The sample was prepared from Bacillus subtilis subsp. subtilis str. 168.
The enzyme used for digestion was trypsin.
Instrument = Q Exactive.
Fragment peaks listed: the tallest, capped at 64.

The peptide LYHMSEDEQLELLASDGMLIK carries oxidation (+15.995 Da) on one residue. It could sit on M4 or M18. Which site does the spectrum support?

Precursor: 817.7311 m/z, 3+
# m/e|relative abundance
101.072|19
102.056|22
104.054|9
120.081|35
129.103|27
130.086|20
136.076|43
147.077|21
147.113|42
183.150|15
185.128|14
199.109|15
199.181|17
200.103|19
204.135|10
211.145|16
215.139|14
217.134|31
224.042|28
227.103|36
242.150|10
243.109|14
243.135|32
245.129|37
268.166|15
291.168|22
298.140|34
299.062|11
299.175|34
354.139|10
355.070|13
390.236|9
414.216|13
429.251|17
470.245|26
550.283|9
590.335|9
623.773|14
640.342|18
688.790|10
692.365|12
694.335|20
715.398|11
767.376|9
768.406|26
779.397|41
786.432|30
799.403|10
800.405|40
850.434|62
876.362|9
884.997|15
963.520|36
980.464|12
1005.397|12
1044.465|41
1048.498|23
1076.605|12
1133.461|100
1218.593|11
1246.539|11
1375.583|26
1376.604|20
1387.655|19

Take y7 at 779.397, y8 at 850.434 and b9 at 1133.461: this evidence fits M18 and not M4. M18 carries the modification: LYHMSEDEQLELLASDGM[Oxidation]LIK.

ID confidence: 99%
Peak annotations: 147.113 (y1) | 692.365 (y6) | 779.397 (y7) | 850.434 (y8) | 963.520 (y9) | 1076.605 (y10) | 414.216 (b3) | 876.362 (b7) | 1005.397 (b8) | 1133.461 (b9) | 1246.539 (b10) | 623.773 (b10(2+)) | 1375.583 (b11) | 129.103 (y1-H2O) | 130.086 (y1-NH3) | 715.398 (y7-CH4SO) | 786.432 (y8-CH4SO) | 101.072 (immonium Q) | 102.056 (immonium E) | 104.054 (immonium M) | 136.076 (immonium Y)